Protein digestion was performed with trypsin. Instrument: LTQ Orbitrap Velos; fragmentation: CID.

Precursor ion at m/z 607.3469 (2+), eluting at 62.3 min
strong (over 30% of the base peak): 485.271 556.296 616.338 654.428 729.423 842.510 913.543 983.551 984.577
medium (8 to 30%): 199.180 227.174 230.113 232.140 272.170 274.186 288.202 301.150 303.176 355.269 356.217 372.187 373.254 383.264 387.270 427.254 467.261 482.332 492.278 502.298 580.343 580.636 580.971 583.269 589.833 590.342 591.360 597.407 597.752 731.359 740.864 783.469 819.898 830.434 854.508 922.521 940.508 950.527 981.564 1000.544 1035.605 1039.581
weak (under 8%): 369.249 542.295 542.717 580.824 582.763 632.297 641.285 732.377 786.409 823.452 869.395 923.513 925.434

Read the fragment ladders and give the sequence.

The precursor appears at m/z 607.3469 with charge 2+; its neutral mass is 1212.679 Da.

Reading from the C-terminal end, the y series starts at water plus a proton (19.018):
y2 274.186: +255.168 = possibly R + V
y3 373.254: +99.068 = V
y4 502.298: +129.044 = E
y5 616.338: +114.040 = N
y6 729.423: +113.085 = L/I
y7 842.510: +113.087 = L/I
y8 913.543: +71.033 = A
y9 984.577: +71.034 = A
From the last y ion to the intact peptide (MH+): 229.11 = possibly Q + T

b-ion series, N-terminus onward, starting at 1.007 (a proton):
b2 230.113: +229.106 = possibly Q + T
b3 301.150: +71.037 = A
b4 372.187: +71.037 = A
b5 485.271: +113.084 = L/I
b ion 940.508: +455.237 = a stretch that the mass alone does not identify
b ion 1039.581: +99.073 = V
From the last b ion to the whole peptide (MH+, less water): 156.09 = R

Result: <229.106>AALLNEVVR, incomplete where a mass is shown. L is written for L/I.

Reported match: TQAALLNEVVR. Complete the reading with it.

TQ weighs 229.106, for the gap of 229.106.
Whole peptide: calculated 1212.683 Da, measured 1212.679.

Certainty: 99%
Identified fragments:
  274.186 y2
  373.254 y3
  502.298 y4
  616.338 y5
  729.423 y6
  842.510 y7
  913.543 y8
  984.577 y9
  230.113 b2
  301.150 b3
  372.187 b4
  485.271 b5
  940.508 b9
  1039.581 b10
  467.261 b5-H2O
  580.343 b6-H2O
  199.180 internal-LL-CO
  227.174 internal-LL
  369.249 internal-AALL